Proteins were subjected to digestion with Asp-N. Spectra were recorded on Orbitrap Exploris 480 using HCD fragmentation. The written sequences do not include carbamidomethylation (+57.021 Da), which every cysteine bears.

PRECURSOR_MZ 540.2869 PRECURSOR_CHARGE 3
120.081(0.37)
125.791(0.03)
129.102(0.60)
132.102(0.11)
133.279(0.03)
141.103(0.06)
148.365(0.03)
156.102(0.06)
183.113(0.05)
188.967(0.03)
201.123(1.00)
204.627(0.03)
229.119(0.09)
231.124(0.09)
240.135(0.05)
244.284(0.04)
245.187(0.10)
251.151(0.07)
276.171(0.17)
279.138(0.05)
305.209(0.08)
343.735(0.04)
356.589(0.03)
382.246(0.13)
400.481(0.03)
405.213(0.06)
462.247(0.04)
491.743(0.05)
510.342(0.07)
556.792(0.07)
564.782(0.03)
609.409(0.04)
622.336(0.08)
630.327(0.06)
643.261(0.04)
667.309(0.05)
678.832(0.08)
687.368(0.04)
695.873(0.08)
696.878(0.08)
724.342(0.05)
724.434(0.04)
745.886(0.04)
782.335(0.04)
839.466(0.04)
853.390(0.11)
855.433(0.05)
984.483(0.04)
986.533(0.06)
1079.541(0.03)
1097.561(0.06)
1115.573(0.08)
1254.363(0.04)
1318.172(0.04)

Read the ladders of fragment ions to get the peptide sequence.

Precursor m/z 540.2869, charge 3+, neutral mass 1617.839 Da.

y ions read from the C-terminal end; the starting point is water plus a proton (19.018):
y1 132.102: +113.084 = L/I
y2 245.187: +113.085 = L/I
y3 382.246: +137.059 = H
y4 510.342: +128.096 = K
y5 609.409: +99.067 = V
y6 724.434: +115.025 = D
y7 839.466: +115.032 = D
y8 986.533: +147.067 = F
y9 1115.573: +129.040 = E
Difference between MH+ and the last y ion: 503.27 = a stretch of undetermined residues

Partial sequence: <503.27>EFDDVKHLL. Mass does not tell L from I, so L stands for either.

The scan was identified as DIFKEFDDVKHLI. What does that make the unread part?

- DIFK: calculated 503.274, observed 503.27
Whole peptide: calculated 1617.840 Da, measured 1617.839.

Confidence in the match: 99%
Fragment annotation: 120.081 -> Imm-F, 132.102 -> y1, 201.123 -> a2, 229.119 -> b2, 245.187 -> y2, 251.151 -> int. HL, 276.171 -> int. FK, 305.209 -> y5^2, 382.246 -> y3, 405.213 -> int. FKE, 510.342 -> y4, 609.409 -> y5, 622.336 -> y10^2, 678.832 -> b11-H2O^2, 695.873 -> y11^2, 724.434 -> y6, 839.466 -> y7, 986.533 -> y8, 1097.561 -> y9-H2O, 1115.573 -> y9